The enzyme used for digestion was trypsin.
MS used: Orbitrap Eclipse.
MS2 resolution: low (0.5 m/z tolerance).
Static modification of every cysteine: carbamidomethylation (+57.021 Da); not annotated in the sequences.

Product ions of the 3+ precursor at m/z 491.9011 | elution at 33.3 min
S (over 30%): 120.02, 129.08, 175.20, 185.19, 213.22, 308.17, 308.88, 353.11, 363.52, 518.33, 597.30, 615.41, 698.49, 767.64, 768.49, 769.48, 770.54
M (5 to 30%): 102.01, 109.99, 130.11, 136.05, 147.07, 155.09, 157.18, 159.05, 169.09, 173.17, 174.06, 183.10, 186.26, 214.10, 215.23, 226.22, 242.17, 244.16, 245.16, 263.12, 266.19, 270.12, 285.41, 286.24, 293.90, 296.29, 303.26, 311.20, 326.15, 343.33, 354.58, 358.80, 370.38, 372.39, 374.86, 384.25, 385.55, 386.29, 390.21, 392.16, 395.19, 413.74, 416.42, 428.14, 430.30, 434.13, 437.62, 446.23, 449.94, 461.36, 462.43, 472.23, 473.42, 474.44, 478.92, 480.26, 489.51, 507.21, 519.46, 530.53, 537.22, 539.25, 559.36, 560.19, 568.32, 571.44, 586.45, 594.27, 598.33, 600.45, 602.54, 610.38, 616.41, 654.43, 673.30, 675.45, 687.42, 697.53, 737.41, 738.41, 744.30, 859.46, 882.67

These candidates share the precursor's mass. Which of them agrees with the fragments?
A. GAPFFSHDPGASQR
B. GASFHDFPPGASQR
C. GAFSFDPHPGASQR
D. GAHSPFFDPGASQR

Pick D, GAHSPFFDPGASQR. Series b and y, matched ions: 18 for A, 15 for B, 15 for C and 20 for D.

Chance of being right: 99%
Peaks accounted for:
m/z 120.02: Imm-F
m/z 129.08: b2
m/z 157.18: y1-18
m/z 175.20: y1
m/z 266.19: b3
m/z 303.26: y2
m/z 353.11: b4
m/z 390.21: y3
m/z 430.30: b8(2+) or y8-18(2+)
m/z 461.36: y4
m/z 478.92: b9(2+)
m/z 518.33: y5
m/z 519.46: y5 isotope
m/z 586.45: b12(2+)
m/z 597.30: b6
m/z 615.41: y6
m/z 616.41: y6 isotope
m/z 744.30: b7
m/z 859.46: b8